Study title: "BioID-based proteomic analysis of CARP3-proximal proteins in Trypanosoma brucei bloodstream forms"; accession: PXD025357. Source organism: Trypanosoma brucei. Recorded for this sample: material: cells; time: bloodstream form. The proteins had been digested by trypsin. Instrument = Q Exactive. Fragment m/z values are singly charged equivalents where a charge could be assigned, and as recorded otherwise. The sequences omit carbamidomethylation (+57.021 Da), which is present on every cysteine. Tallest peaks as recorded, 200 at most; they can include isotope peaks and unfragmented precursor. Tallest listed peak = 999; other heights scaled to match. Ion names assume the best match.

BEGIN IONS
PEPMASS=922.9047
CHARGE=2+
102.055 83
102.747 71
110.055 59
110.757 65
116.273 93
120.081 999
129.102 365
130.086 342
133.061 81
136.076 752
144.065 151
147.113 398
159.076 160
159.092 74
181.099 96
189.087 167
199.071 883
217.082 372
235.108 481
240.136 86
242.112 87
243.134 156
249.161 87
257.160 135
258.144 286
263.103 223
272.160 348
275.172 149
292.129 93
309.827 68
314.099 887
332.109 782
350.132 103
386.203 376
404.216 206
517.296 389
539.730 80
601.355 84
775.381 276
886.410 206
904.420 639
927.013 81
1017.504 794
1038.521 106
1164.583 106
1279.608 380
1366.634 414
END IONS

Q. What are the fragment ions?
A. 102.055 imm(E), 120.081 imm(F), 129.102 y1-H2O, 130.086 y1-NH3, 147.113 y1, 189.087 a2, 199.071 b2-H2O, 217.082 b2, 235.108 FS internal, 243.134 LE internal, 257.160 y2-H2O, 258.144 y2-NH3, 263.103 DF internal, 275.172 y2, 314.099 b3-H2O, 332.109 b3, 386.203 y3-H2O, 404.216 y3, 517.296 y4, 775.381 y6, 886.410 y7-H2O, 904.420 y7, 1017.504 y8, 1164.583 y9, 1279.608 y10, 1366.634 y11

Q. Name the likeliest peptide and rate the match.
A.
1. DTDFSDFLEEELEQK	99%

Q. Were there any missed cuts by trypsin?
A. Zero missed sites.

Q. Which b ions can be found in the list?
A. b2 and b3.

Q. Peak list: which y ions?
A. y1, y2, y3, y4, y6, y7, y8, y9, y10 and y11.

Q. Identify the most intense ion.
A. m/z 120.081 is imm(F): the immonium ion of phenylalanine.